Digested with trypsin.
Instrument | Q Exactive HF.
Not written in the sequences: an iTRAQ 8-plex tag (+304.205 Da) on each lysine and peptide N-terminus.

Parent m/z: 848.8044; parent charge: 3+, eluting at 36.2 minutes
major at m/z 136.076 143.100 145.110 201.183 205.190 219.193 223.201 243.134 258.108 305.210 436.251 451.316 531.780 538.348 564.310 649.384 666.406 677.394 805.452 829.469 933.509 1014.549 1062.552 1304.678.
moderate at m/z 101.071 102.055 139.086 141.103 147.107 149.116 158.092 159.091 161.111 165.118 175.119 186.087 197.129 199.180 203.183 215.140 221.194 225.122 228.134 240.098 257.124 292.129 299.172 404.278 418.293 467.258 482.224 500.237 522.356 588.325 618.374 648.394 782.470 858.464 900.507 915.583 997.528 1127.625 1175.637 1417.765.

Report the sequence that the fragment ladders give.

Precursor m/z = 848.8044, charge = 3+, neutral mass = 2543.391 Da.

y fragments, read from the C-terminus, starting with one water and one proton (19.018):
y1 451.316: +432.298 = K(+304.21)
y2 538.348: +87.032 = S
y3 666.406: +128.058 = Q
y4 829.469: +163.063 = Y
y5 900.507: +71.038 = A
y6 1014.549: +114.042 = N
y7 1127.625: +113.076 = L/I
From the last y ion up to MH+: 1416.77 = residues left unassigned

b series, N-terminal end first, starting from the mass of a proton (1.007):
b1 436.251: +435.244 = M with the terminal +304.21
b2 564.310: +128.059 = Q
b3 677.394: +113.084 = L/I
b4 805.452: +128.058 = Q
b5 933.509: +128.057 = Q
b6 1062.552: +129.043 = E
b7 1175.637: +113.085 = L/I
b8 1304.678: +129.041 = E
b9 1417.765: +113.087 = L/I

Assigned peptide MQLQQELELLNAYQSK, theoretical mass 2543.388 Da. Caveat: nothing in these steps tells L from I.

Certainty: 0.99
Assignments: 538.348 y(2); 451.316 y(1); 1062.552 b(6); 805.452 b(4); 829.469 y(4); 564.310 b(2); 1304.678 b(8); 436.251 b(1); 677.394 b(3); 243.134 int EL; 1014.549 y(6); 305.210 cleaved tag; 666.406 y(3); 933.509 b(5); 649.384 y(3)-NH3; 136.076 imm Y; 258.108 int QE; 900.507 y(5); 1175.637 b(7); 186.087 int NA; 102.055 imm E; 299.172 int LNA; 1417.765 b(9); 228.134 int LN; 215.140 int EL-CO; 101.071 imm Q; 240.098 int QE-H2O; 648.394 y(3)-H2O; 500.237 int QELE; 225.122 int EL-H2O; 997.528 y(6)-NH3; 1127.625 y(7); 292.129 int YQ; 158.092 int NA-CO; 257.124 int QQ